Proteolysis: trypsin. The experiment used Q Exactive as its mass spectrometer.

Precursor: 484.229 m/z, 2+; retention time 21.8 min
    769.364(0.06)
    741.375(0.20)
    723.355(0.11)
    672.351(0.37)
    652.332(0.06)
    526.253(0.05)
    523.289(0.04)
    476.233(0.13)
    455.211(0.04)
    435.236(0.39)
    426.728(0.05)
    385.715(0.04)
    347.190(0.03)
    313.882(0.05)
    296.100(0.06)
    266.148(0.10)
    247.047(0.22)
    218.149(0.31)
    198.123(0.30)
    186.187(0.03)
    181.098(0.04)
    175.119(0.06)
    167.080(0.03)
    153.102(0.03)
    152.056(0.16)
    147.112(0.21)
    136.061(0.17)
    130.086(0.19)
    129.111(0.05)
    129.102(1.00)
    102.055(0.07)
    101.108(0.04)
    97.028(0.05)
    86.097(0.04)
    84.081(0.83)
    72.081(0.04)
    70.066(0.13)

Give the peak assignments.
| m/z | ion |
|---|---|
| 147.112 | y1 |
| 218.149 | y2 |
| 347.190 | y3 |
| 476.233 | y4 |
| 672.351 | y6 |
| 296.100 | b2 |
| 129.102 | y1-H2O |
| 130.086 | y1-NH3 |
| 741.375 | y7-H3PO4 |
| 198.123 | b2-H3PO4 |
| 523.289 | b5-H3PO4 |
| 652.332 | b6-H3PO4 |
| 101.108 | a1 |
| 435.236 | p-H3PO4++ |
| 455.211 | PVEE internal |
| 70.066 | imm. P |
| 72.081 | imm. V |
| 84.081 | imm. K-NH3 |
| 102.055 | imm. E |

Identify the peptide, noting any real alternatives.
KS[+79.9663]PVEEAK (confidence 99%)

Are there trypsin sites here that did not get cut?
1: after K1.

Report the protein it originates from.
Neurofilament medium polypeptide (NEFM, F6XT64, Macaca mulatta), residues 687 to 694; it is shared, with other genes numbering 1.